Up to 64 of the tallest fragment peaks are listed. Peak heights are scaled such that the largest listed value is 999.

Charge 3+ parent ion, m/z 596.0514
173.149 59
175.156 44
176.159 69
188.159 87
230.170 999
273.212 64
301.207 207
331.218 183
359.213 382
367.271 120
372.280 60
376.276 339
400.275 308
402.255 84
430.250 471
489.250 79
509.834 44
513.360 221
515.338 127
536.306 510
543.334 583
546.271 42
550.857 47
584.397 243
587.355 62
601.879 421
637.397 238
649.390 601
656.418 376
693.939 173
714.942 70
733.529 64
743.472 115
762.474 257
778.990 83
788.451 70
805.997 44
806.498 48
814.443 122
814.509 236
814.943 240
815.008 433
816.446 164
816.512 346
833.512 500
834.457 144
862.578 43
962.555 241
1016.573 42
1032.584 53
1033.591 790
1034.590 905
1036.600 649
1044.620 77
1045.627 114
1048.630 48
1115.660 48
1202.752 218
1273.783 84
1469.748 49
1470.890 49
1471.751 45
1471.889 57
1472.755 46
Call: [TMT6plex]-AVIAPSGVEK[TMT6plex]K[TMT6plex]
Match confidence: confident
Molecular formula: C73[13C]12H147N16[15N]3O21
Mass error: -0.5 ppm
Bonds covered: 8 of 10
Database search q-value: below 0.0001
Protein match: NADH dehydrogenase [ubiquinone] 1 beta subcomplex subunit 11, mitochondrial (Ndufb11, O09111)
Location: 34-44
Taxon: Mus musculus
Neutral mass: 1785.132 Da
Order not shown by the fragments: P5-S6, G7-V8
Explained peaks:
230.170,intact tag
601.879,y7++
376.276,y1
400.275,b2
584.397,b4
637.397,y8++
513.360,b3
1202.752,y7
301.207,b1
693.939,y9++
367.271,y2++
743.472,y10++
1273.783,y8
273.212,a1
733.529,y2
372.280,a2
509.834,y5++
862.578,y3

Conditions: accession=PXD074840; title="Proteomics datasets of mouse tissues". This one is from Mus musculus. Recorded for this sample: strain: C57BL/6N; sex: male and female mixed in TMT set. The digesting enzyme was trypsin. Mass spectrometer Orbitrap Exploris 240, fragmentation HCD.